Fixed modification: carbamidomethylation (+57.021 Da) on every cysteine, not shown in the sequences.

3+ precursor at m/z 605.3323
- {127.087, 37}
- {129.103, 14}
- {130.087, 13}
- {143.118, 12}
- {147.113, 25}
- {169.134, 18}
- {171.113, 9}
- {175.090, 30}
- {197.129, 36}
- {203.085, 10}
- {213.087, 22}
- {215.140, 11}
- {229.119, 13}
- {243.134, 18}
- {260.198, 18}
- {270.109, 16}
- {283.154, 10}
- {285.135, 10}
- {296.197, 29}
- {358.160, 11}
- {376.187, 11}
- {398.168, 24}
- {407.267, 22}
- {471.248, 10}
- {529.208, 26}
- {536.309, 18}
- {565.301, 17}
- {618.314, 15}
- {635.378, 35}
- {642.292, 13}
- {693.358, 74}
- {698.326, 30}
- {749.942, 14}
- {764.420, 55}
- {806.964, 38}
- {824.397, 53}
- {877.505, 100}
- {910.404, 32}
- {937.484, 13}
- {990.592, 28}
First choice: PVVPGDQMILEVEFIK
Confidence in the match: 99%
Runners-up: none found
Molecular formula: C84H136N18O24S
Mass error: +3.0 ppm
Matched intensity: 73%
Source protein: 3-hydroxyacyl-[acyl-carrier-protein] dehydratase FabZ (fabZ, Q7N8N6)
Residues: 103-118
Organism: Photorhabdus laumondii
Observed mass: 1812.975 Da
Order not fixed by the main ion series: P1-V2, P4-D6
Interpreted peaks: 129.103: y(1)-H2O | 130.087: y(1)-NH3 | 147.113: y(1) | 169.134: a(2) | 197.129: b(2) | 215.140: int LE-CO | 229.119: int EV | 243.134: int LE | 260.198: y(2) | 270.109: int PGD | 296.197: b(3) | 358.160: int EVE | 376.187: int VEF | 398.168: int PGDQ | 407.267: y(3) | 471.248: int LEVE | 529.208: int PGDQM | 536.309: y(4) | 565.301: b(6) | 635.378: y(5) | 642.292: int PGDQMI | 693.358: b(7) | 764.420: y(6) | 824.397: b(8) | 877.505: y(7) | 937.484: b(9) | 990.592: y(8)

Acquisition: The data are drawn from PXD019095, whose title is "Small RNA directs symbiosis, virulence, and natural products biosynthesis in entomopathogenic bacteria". The sample was taken from Photorhabdus laumondii. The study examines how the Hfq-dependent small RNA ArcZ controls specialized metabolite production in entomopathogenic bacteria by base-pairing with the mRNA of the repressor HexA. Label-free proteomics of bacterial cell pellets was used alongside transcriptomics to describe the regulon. Enzyme: trypsin. Measured on Q Exactive.